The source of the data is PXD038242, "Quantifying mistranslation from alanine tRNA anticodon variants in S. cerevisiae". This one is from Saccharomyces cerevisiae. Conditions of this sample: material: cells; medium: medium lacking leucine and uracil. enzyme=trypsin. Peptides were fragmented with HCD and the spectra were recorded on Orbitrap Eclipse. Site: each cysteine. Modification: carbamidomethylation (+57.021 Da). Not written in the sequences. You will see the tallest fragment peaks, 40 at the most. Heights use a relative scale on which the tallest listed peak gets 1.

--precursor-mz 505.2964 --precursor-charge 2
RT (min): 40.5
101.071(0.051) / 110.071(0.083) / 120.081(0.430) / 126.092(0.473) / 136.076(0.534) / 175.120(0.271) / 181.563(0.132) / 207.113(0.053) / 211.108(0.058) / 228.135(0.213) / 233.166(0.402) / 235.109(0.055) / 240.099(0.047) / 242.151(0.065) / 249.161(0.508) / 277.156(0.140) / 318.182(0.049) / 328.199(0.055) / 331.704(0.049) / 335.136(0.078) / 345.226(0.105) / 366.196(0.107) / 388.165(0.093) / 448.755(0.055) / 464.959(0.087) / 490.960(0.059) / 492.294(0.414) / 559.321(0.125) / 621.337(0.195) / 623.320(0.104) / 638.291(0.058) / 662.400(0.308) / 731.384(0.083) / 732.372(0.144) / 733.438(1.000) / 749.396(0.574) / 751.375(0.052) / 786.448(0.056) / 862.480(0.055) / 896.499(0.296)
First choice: LYAK[Acetyl]FK[Acetyl]R (90%)
PTMs: acetylation on K4 and acetylation on K6
Calculated mass: 1008.5757 Da
Mass error: +2.6 ppm
Intensity explained: 63%
Precursor neutral mass: 1008.578 Da
Stretches of unproven order: none
Explained peaks:
733.438 y5
136.076 immonium Y
249.161 a2
126.092 immonium K(ac)-NH3
120.081 immonium F
492.294 y3
662.400 y4
896.499 y6
175.120 y1
277.156 b2
345.226 y2
242.151 internal AK[Acetyl]
235.109 internal YA
448.755 y6^2
328.199 y2-NH3
207.113 internal YA-CO
318.182 internal K[Acetyl]F
331.704 y4^2